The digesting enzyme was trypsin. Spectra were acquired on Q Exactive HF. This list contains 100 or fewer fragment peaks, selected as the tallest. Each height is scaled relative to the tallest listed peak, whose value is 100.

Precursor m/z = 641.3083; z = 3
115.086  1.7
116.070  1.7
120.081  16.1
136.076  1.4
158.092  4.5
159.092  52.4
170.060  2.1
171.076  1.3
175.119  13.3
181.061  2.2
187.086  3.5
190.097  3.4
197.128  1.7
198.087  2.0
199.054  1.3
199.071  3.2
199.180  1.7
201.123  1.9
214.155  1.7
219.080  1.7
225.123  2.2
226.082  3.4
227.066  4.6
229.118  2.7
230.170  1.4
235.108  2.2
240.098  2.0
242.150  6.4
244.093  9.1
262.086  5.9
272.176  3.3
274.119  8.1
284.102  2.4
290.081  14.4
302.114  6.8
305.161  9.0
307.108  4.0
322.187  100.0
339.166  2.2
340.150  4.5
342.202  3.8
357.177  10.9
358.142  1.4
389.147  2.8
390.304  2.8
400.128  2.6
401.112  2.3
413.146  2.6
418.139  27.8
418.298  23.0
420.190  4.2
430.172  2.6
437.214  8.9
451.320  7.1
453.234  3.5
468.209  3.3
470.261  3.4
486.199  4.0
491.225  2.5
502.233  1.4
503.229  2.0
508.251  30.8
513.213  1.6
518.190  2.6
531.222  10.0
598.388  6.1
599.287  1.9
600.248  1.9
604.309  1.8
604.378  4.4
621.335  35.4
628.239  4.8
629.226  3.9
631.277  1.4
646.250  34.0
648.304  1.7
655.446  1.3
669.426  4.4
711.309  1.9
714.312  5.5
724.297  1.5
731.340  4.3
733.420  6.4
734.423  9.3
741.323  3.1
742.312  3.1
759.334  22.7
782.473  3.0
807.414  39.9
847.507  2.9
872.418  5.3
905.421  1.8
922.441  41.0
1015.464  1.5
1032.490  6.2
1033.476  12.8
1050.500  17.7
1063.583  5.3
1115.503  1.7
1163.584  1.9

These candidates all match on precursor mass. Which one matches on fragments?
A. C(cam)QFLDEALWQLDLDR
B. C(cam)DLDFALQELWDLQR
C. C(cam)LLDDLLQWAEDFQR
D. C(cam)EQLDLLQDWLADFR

Choice D, C(cam)EQLDLLQDWLADFR. Matches among the b and y ions: 1 for A, 2 for B, 3 for C and 16 for D.

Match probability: 0.99
Peak annotations:
  322.19 y2
  159.09 immonium W
  922.44 y7
  807.41 y6
  621.34 y5
  646.25 b5
  508.25 y4
  418.14 b3
  759.33 b6
  1050.50 y8
  120.08 immonium F
  290.08 b2
  175.12 y1
  1033.48 y8-NH3
  357.18 internal QLD
  531.22 b4
  244.09 internal QD
  305.16 y2-NH3
  437.21 y3
  274.12 internal DW-CO
  302.11 internal DW
  242.15 internal QL
  1032.49 y8-H2O
  262.09 a2
  872.42 b7
  628.24 b5-H2O
  158.09 y1-NH3
  731.34 a6
  420.19 y3-NH3
  629.23 b5-NH3
  342.20 internal LDL
  470.26 internal QLDL
  741.32 b6-H2O
  742.31 b6-NH3
  229.12 internal LD
  430.17 internal QDW
  400.13 b3-H2O
  491.23 y4-NH3
  401.11 b3-NH3
  503.23 a4
  201.12 internal LD-CO
  1163.58 y9
  604.31 y5-NH3
  905.42 y7-NH3
  214.16 internal QL-CO
  1115.50 b9
  513.21 b4-H2O